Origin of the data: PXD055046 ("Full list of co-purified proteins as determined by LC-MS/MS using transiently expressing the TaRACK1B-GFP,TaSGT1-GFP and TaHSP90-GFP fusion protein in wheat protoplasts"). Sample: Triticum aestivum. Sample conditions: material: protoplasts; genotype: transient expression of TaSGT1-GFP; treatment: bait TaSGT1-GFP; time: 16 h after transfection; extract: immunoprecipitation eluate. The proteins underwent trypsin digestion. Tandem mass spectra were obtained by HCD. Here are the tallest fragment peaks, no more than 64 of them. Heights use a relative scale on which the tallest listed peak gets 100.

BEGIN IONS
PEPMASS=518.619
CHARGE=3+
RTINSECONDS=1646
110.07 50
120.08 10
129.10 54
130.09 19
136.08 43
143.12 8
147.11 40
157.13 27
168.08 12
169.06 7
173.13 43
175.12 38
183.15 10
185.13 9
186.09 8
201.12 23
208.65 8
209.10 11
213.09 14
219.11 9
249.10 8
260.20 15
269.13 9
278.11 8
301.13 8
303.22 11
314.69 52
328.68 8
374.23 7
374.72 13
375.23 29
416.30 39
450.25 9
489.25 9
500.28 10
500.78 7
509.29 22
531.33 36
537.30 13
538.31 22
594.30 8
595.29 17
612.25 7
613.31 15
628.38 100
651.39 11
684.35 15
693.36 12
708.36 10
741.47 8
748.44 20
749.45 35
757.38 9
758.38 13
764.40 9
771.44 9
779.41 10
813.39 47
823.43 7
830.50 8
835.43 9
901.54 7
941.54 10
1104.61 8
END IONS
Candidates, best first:
1. ALQHYAELPDIKR	almost certain
Formula: C70H112N20O20
Theoretical neutral mass: 1552.8362 Da
Explained intensity: 46%
Order not shown by the fragments: A1-L2, Q3-H4
Ion assignments:
immonium H 110.07
immonium Y 136.08
a2 157.13
y1 175.12
b2 185.13
y3++ 208.65
PD internal 213.09
HY internal 301.13
y2 303.22
y5++ 314.69
y3 416.30
b4 450.25
y4 531.33
b5 613.31
y5 628.38
b6 684.35
y6 741.47
b7 813.39
y8 941.54
y9 1104.61